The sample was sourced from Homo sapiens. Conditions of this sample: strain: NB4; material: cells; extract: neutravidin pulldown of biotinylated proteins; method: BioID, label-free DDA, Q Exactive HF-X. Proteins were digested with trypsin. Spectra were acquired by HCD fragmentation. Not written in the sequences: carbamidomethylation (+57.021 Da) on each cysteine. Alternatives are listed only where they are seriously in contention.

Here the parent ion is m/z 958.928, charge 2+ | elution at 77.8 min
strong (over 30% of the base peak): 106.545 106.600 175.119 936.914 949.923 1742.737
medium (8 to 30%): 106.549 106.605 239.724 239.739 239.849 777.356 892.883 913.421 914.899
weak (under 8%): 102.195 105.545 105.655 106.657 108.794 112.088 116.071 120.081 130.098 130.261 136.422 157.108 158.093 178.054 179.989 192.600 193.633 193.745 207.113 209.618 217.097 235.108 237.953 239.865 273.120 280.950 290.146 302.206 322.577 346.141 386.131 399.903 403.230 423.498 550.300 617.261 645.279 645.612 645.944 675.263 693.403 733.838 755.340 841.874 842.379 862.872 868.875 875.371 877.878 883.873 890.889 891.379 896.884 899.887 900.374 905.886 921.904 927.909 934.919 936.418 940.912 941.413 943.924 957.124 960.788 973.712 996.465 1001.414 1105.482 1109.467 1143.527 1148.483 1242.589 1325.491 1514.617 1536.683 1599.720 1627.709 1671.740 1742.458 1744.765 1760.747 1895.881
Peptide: FSESTTVFTGQCFIDR and a sodium ion in place of a proton (+21.982 Da), position not fixed by the fragments (prob. 90%)
Organism: Gallus gallus; Precursor neutral mass: 1915.841 Da
Peak annotations: {"R-NH3 immonium": 112.088, "F immonium": 120.081, "y1-H2O": 157.108, "y1-NH3": 158.093, "y1": 175.119, "a2": 207.113, "b2-H2O": 217.097, "b2": 235.108, "y2-NH3": 273.120, "y2": 290.146, "b3": 386.131, "y3": 403.230, "y4": 550.300, "b6": 675.263, "y14++": 841.874, "y14++ iso1": 842.379, "p-H2O++": 949.923, "y8": 996.465, "y9": 1143.527, "y10": 1242.589, "b13": 1514.617, "a14": 1599.720, "b14": 1627.709, "b15": 1742.737}